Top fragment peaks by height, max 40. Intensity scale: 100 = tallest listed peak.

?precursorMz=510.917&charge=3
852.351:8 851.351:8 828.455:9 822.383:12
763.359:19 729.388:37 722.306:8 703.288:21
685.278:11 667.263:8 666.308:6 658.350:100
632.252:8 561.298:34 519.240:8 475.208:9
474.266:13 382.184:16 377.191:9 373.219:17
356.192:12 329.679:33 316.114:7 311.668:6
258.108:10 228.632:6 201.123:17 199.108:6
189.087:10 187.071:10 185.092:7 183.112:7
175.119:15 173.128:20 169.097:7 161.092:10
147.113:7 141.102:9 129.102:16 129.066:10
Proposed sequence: STGEEQAVAPSTPTR
Certainty: 99%
Calculated mass: 1529.7322 Da
Bond coverage: 9 of 14
Peak identities: int AP-CO at 141.102, a2 at 161.092, int AP at 169.097, y1 at 175.119, int PS at 185.092, int GE at 187.071, b2 at 189.087, int TP at 199.108, y4-H2O(2+) at 228.632, int GEE at 316.114, y6(2+) at 329.679, y3-NH3 at 356.192, y3 at 373.219, y4 at 474.266, y5 at 561.298, b6 at 632.252, y6 at 658.350, b7-H2O at 685.278, b7 at 703.288, y7 at 729.388, y8 at 828.455
Likely also present: AGEPFGGEEK/2 at m/z 510.73, with b2 at 129.066, y1 at 147.113, b3 at 258.108, y5 at 519.240, y6 at 666.308, y7 at 763.359

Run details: The sample is from Marchantia polymorpha. Peptides were produced with trypsin as the protease. The fragmentation method was HCD, and the measurements were made on Orbitrap Exploris 480.